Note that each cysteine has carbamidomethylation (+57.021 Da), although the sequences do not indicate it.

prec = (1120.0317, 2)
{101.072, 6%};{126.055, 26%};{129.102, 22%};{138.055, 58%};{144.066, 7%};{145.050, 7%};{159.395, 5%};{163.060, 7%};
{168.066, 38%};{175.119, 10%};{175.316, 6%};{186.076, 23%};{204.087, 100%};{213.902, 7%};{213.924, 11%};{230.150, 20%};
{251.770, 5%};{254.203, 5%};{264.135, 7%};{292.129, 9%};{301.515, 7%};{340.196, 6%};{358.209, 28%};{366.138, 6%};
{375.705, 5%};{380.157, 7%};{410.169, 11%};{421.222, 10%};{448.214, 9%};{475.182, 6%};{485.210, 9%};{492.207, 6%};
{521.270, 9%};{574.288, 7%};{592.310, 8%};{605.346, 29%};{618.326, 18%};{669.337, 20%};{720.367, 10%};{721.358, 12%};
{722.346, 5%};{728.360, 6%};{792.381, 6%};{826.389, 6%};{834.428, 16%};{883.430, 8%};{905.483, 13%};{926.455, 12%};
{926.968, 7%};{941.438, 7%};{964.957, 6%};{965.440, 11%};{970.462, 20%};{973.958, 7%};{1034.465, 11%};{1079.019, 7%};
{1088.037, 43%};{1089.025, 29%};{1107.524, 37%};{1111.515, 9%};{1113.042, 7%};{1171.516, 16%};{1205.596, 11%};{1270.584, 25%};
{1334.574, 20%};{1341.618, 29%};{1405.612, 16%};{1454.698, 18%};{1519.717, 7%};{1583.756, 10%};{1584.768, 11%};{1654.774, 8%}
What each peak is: y1 +R at 175.119, y3 +YM(ox) at 485.210, y5 +AI at 669.337, y8 +SYD at 1034.465, y9 +H at 1171.516, y10 +Y at 1334.574, y11 +A at 1405.612, y15^2 at 941.438, b2 +TK at 230.150, b3 +Q at 358.209, b4 +Y at 521.270, b5 +A at 592.310, b6 +E at 721.358, b7 +L at 834.428, b8 +A at 905.483, b10 +YH at 1205.596, b12^2 +SY at 728.360, y3-CH4SO at 421.222, y5-CH4SO at 605.346, y6-CH4SO at 720.367, y7-CH4SO at 883.430, y8-CH4SO at 970.462, y9-CH4SO at 1107.524, y10-CH4SO at 1270.584, y11-CH4SO at 1341.618, y13-CH4SO at 1583.756, b3-H2O at 340.196, b5-H2O at 574.288, precursor-CH4SO^2 at 1088.037, precursor-NH3^2 at 1111.515, internal QYAE at 492.207, imm(Q) at 101.072, y13-CH4SO M+1 at 1584.768
Peptide call: TKQYAELAYHSYDAIYM(ox)R (confidence 99%)
Elemental formula: C101H147N25O31S
Calculated mass: 2238.0416 Da
Precursor error: +3.3 ppm
Intensity explained: 48%
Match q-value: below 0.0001
Observed mass: 2238.049 Da
Order not shown by the fragments: T1-K2, S11-Y12, A14-I15, Y16-M17

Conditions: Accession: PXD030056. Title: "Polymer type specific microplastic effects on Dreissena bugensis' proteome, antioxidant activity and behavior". Origin (species): Dreissena rostriformis bugensis. The sample: material: digestive gland. Proteins were proteolysed with trypsin. Measurements were performed with Q Exactive HF-X as the instrument.